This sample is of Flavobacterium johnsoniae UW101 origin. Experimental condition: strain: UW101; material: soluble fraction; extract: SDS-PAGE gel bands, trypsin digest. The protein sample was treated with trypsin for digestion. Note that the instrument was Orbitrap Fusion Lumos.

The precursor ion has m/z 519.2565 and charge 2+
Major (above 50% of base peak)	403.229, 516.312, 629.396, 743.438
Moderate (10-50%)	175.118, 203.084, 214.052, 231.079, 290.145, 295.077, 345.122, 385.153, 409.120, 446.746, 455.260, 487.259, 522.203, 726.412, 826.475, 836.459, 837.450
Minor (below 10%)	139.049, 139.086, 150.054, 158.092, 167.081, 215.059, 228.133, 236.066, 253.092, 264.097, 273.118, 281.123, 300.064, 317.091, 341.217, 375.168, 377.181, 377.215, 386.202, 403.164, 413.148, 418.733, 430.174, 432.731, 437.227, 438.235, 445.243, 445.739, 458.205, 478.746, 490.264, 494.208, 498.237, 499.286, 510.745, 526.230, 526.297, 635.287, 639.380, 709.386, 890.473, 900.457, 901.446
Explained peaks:
158.092  y1-NH3
175.118  y1
228.133  internal NL
231.079  b2-CH4SO
273.118  y2-NH3
290.145  y2
295.077  b2
341.217  internal NLL
345.122  b3-CH4SO
375.168  internal M[Oxidation]NL
386.202  y3-NH3
403.229  y3
409.120  b3
437.227  y7-NH3(2+)
445.739  y7(2+)
458.205  b4-CH4SO
487.259  precursor-CH4SO(2+)
494.208  a4
499.286  y4-NH3
510.745  precursor-NH3(2+)
516.312  y4
522.203  b4
629.396  y5
635.287  b5
726.412  y6-NH3
743.438  y6
826.475  y7-CH4SO
890.473  y7
Call: M[Oxidation]M[Oxidation]NLLIDR
Certainty: 0.99
Modified residues: oxidation on M1 and oxidation on M2 | Elemental formula: C42H76N12O14S2 | Calculated mass: 1036.5045 Da | Mass error: -5.9 ppm | Intensity explained: 71% | Backbone bonds with an ion: 7 of 7 | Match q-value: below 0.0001 | Protein: Glyoxalase (Fjoh_2844, A5FG01) | Taxon: Flavobacterium johnsoniae | Neutral mass: 1036.498 Da | Residues the ladder does not order: none